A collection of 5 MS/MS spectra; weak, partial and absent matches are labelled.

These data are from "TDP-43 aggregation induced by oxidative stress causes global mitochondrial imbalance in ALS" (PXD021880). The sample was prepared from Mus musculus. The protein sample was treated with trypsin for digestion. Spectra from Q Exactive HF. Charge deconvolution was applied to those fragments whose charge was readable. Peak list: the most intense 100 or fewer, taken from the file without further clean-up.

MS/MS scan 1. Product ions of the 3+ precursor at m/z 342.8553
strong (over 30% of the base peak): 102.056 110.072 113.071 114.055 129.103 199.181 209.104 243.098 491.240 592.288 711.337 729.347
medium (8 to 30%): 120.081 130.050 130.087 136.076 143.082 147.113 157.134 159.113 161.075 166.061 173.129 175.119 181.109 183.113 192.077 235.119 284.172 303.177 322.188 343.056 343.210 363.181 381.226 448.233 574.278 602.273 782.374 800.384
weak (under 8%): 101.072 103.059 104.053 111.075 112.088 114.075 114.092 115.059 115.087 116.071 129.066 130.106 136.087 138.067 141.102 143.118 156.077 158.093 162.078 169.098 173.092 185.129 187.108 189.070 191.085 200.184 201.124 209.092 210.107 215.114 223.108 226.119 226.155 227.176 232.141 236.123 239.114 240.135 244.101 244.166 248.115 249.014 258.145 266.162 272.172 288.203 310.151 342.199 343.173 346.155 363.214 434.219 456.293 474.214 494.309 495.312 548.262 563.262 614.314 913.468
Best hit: IIAHTQM[+57.0215]R
P(correct): 75%
Assigned peaks: Q immonium at 101.072 | M immonium at 104.053 | H immonium at 110.072 | H immonium M+1 at 111.075 | R-NH3 immonium at 112.088 | y1-NH3 at 158.093 | y1 at 175.119 | a2 at 199.181 | a2 M+1 at 200.184 | b2 at 227.176 | AHT internal at 310.151 | IAH internal at 322.188 | y2-NH3 at 346.155 | y2 at 363.181 | y7-H2O^2 at 448.233 | y3-NH3 at 474.214 | y3 at 491.240 | y4-H2O at 574.278 | y4 at 592.288 | y5-H2O at 711.337 | y5 at 729.347 | y6-H2O at 782.374 | y6 at 800.384 | y7 at 913.468

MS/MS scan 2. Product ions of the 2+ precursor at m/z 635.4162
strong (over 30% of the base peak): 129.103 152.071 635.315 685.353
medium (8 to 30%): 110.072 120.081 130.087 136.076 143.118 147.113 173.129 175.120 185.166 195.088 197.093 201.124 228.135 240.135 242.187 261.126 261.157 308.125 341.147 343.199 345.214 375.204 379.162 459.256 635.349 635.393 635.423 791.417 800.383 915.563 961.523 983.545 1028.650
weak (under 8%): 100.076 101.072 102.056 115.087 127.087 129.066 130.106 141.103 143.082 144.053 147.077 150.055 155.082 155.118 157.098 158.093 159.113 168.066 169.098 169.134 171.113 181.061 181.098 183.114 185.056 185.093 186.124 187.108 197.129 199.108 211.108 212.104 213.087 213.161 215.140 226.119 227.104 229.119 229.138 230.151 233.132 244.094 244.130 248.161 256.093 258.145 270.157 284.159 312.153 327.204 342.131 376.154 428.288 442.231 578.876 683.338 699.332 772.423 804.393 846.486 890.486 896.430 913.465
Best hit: IKLGLK[+57.0215]SLVNK
P(correct): 35%
Assigned peaks: y1-H2O at 129.103 | y1-NH3 at 130.087 | y1-H2O M+1 at 130.106 | y1 at 147.113 | b2 at 242.187 | y2-NH3 at 244.130 | y2 at 261.157 | y3-NH3 at 343.199 | y10^2 at 578.876 | prec^2 at 635.423 | y8 at 915.563 | y9 at 1028.650

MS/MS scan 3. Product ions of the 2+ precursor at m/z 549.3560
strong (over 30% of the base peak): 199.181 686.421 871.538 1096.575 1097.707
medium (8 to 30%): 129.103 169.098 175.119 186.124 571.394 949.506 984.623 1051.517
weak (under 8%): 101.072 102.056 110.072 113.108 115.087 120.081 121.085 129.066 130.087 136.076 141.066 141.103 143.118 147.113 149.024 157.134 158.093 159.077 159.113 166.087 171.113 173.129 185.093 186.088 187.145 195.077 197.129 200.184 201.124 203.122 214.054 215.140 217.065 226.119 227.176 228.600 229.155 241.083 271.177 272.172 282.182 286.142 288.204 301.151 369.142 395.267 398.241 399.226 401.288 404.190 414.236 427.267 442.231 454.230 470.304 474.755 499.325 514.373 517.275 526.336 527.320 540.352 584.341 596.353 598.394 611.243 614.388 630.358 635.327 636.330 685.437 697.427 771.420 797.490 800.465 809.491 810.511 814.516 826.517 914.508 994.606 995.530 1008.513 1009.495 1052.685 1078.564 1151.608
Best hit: LIK[+57.0215]DGLIIR
P(correct): 75%
Assigned peaks: GL-CO internal at 143.118 | y1-NH3 at 158.093 | GL internal at 171.113 | y1 at 175.119 | a2 at 199.181 | a2 M+1 at 200.184 | b2 at 227.176 | y2-NH3 at 271.177 | DGL internal at 286.142 | y2 at 288.204 | K[+57.0215]D internal at 301.151 | b3-NH3 at 395.267 | DGLI internal at 399.226 | y3 at 401.288 | IK[+57.0215]D internal at 414.236 | y7-H2O^2 at 427.267 | a4 at 499.325 | y4 at 514.373 | b4 at 527.320 | prec-H2O^2 at 540.352 | y5 at 571.394 | b5 at 584.341 | y6 at 686.421 | b6 at 697.427 | b7 at 810.511 | y7 at 871.538 | y8 at 984.623 | prec at 1097.707

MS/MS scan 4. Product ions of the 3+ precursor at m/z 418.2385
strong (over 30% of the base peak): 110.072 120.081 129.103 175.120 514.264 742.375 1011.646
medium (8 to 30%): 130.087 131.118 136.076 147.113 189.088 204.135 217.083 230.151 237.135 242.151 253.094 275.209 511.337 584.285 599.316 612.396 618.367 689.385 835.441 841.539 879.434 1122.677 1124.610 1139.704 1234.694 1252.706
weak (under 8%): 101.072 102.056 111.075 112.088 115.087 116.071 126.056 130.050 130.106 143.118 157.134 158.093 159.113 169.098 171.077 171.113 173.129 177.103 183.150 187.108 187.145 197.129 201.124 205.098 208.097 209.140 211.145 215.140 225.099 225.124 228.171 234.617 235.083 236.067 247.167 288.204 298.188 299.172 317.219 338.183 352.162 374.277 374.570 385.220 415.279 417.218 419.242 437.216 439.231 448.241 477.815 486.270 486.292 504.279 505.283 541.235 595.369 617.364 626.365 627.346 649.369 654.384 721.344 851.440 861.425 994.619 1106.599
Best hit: [+27.9949]-LRSEIDHVKK
P(correct): 80%
Assigned peaks: E immonium at 102.056 | H immonium at 110.072 | H immonium M+1 at 111.075 | R-NH3 immonium at 112.088 | y1-H2O at 129.103 | y1-NH3 at 130.087 | y1-H2O M+1 at 130.106 | y1 at 147.113 | y2 at 275.209 | b2 at 298.188 | DHV internal at 352.162 | y3 at 374.277 | b3 at 385.220 | a4 at 486.270 | y4 at 511.337 | b4 at 514.264 | y5 at 626.365 | b5 at 627.346 | b6 at 742.375 | a7 at 851.440 | b7-H2O at 861.425 | b7 at 879.434 | b9 at 1106.599 | prec at 1252.706

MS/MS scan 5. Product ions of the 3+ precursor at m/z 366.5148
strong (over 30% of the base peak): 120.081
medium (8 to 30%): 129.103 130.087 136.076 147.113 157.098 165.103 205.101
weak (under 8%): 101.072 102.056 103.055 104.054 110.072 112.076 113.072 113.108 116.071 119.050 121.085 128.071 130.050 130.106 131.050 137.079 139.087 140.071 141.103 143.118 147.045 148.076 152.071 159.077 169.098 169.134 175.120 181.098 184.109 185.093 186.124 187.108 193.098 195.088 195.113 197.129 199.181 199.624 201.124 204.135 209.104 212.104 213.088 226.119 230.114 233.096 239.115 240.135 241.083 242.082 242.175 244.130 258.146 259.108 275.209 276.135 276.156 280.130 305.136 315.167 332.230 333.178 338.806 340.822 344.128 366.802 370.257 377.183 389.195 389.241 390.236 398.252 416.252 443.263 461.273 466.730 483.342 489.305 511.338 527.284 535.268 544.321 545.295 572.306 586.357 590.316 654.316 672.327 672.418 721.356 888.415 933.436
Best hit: FQTMEEK[+57.0215]K
P(correct): 50%
Other contenders: FQTMEE[+57.0215]KK (confidence 25%)
Assigned peaks for the first candidate: Q immonium at 101.072 | E immonium at 102.056 | M immonium at 104.054 | F immonium at 120.081 | F immonium M+1 at 121.085 | y1-H2O at 129.103 | y1-NH3 at 130.087 | y1-H2O M+1 at 130.106 | y1 at 147.113 | TM-CO internal at 205.101 | QT-H2O internal at 212.104 | QT internal at 230.114 | TM internal at 233.096 | b2-NH3 at 259.108 | b2 at 276.135 | EK[+57.0215] internal at 315.167 | y2 at 332.230 | b3 at 377.183 | y3-H2O at 443.263 | y3 at 461.273 | y7-H2O^2 at 466.730 | y4-H2O at 572.306 | y4 at 590.316 | y5 at 721.356 | y7-NH3 at 933.436